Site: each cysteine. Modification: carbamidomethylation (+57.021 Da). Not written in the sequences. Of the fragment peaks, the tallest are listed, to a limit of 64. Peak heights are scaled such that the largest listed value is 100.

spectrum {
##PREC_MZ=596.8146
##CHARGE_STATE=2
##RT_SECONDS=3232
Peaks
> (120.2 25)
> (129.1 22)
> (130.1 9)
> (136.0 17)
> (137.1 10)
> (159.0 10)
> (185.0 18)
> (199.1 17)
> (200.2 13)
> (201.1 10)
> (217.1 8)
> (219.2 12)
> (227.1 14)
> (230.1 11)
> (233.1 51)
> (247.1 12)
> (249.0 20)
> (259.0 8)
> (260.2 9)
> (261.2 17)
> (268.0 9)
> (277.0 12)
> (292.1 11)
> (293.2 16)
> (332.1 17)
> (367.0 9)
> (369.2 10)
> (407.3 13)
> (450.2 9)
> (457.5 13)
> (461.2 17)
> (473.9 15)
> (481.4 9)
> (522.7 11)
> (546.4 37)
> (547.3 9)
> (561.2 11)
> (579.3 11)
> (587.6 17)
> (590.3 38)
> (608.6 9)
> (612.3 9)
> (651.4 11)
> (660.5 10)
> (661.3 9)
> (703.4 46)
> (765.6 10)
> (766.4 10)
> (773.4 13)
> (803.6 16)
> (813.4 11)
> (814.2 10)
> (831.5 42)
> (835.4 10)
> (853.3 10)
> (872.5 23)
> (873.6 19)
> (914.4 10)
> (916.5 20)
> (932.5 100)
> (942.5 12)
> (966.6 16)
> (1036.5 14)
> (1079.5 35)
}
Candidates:
1. IFTQLEEFR[Label:13C(6)15N(4)]	near certain
Molecular formula: C49[13C]6H83N9[15N]4O16
Theoretical neutral mass: 1191.6163 Da
Error: -1.4 ppm
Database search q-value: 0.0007
Protein: RNA helicase aquarius (AQR, O60306)
Neutral mass: 1191.615 Da
Residues whose order the peaks leave open: none
Fragment assignments:
120.2 → F immonium
185.0 → y1
233.1 → a2
261.2 → b2
332.1 → y2
461.2 → y3
590.3 → y4
703.4 → y5
813.4 → y6-18
831.5 → y6
914.4 → y7-18
932.5 → y7
1079.5 → y8

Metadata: The sample derives from Homo sapiens. Conditions of this sample: strain: HEK293 Flp-In T-REx; material: whole cell lysate; medium: SILAC DMEM high glucose with 10% dialyzed FBS; time: 72 h after siRNA transfection; silac mix: TRABD siRNA versus non-targeting siRNA. The proteins underwent trypsin digestion. Instrument used: Orbitrap Ascend. Fragmentation used: HCD. The fragment scans are low resolution (about ±0.5 m/z).